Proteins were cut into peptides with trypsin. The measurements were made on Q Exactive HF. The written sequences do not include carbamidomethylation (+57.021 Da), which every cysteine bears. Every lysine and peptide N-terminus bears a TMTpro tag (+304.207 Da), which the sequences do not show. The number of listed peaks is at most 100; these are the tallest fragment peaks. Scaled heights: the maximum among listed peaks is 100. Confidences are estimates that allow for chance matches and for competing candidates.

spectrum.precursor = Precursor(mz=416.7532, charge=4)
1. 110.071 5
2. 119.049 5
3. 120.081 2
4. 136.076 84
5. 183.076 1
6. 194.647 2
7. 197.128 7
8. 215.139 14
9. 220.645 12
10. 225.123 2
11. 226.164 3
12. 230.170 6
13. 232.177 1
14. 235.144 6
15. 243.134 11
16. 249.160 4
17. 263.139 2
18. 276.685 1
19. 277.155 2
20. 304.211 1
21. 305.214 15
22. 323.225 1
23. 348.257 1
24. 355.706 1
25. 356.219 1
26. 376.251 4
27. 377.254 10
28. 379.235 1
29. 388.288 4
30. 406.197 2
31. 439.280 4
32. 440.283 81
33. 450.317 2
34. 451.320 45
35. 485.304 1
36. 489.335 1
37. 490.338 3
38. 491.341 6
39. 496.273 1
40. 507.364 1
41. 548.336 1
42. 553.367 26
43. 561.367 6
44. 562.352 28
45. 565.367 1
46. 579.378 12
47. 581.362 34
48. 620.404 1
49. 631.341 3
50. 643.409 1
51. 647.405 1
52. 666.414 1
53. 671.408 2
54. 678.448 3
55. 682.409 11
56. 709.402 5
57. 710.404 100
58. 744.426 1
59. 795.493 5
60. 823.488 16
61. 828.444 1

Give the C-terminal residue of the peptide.
Lysine, i.e. K.

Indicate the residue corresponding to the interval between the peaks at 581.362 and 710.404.
The gap comes to 129.042. The residue that fits is glutamate (E), residue mass 129.043.

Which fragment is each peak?
y1 = 451.320, y1++ = 226.164, y2 = 579.378, y3 = 678.448, b2 = 581.362, b3 = 710.404, b4 = 823.488, y2-H2O = 561.367, y2-NH3 = 562.352, a1 = 440.283, a2 = 553.367, a3 = 682.409, a4 = 795.493, internal IE-CO = 215.139, internal IE-H2O = 225.123, internal YV-CO = 235.144, internal IE = 243.134, internal IY-CO = 249.160, internal YV = 263.139, internal IY = 277.155, internal IEI = 356.219, internal EIY = 406.197, immonium Y = 136.076, tag ion = 305.214

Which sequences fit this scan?
YIEIYVQK
Certainty: confident, 99%
Alternative assignments: none found

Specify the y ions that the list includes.
y1, y2 and y3.